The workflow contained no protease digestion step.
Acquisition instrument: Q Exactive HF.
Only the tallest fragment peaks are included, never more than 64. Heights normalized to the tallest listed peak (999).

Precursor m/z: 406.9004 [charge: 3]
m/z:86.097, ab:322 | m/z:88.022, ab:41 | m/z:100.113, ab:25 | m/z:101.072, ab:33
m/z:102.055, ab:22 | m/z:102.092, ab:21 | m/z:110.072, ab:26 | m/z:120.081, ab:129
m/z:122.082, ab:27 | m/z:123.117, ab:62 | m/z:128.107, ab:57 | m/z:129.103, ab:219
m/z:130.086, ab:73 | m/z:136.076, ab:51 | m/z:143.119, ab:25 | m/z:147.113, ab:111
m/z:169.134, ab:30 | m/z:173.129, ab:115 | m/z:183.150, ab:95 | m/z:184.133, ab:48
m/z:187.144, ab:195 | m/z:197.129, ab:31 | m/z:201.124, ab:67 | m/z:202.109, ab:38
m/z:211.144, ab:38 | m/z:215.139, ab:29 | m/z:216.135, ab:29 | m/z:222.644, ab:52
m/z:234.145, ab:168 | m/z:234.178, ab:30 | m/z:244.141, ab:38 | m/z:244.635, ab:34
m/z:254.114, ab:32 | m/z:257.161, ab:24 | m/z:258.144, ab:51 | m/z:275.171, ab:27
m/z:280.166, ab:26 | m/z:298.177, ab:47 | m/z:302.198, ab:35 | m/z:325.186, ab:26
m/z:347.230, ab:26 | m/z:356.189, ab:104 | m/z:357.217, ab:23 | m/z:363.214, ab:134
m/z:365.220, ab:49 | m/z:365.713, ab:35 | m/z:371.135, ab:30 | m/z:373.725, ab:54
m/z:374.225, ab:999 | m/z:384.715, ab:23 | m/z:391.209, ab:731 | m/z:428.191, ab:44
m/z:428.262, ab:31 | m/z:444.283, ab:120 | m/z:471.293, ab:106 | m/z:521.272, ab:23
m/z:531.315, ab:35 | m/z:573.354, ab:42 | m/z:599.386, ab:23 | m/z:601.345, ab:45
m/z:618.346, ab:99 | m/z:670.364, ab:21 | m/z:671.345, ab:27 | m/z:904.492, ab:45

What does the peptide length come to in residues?
Length: 11 residues.

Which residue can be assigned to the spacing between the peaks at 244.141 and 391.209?
A difference of 147.068 is observed; it matches phenylalanine (F), residue mass 147.068.

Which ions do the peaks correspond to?
mz,ion
147.11,y(1) +K
234.15,y(2) +S
347.23,y(3) +I
444.28,y(4) +P
222.64,y(4)²⁺
531.32,y(5) +S
618.35,y(6) +S
244.14,b(2) +RS
391.21,b(3) +F
244.64,b(4)²⁺ +P
601.35,b(5) +L
129.10,y(1)-H2O
130.09,y(1)-NH3
216.14,y(2)-H2O
357.22,y(7)-H2O²⁺
670.36,b(6)-H2O
363.21,a(3)
573.35,a(5)
173.13,internal LS-CO
183.15,internal PL-CO
201.12,internal LS
211.14,internal PL
280.17,internal PLS-H2O
298.18,internal PLS
86.10,L/I immonium
120.08,F immonium

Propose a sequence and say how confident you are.
RSFPLSSPISK (0.99)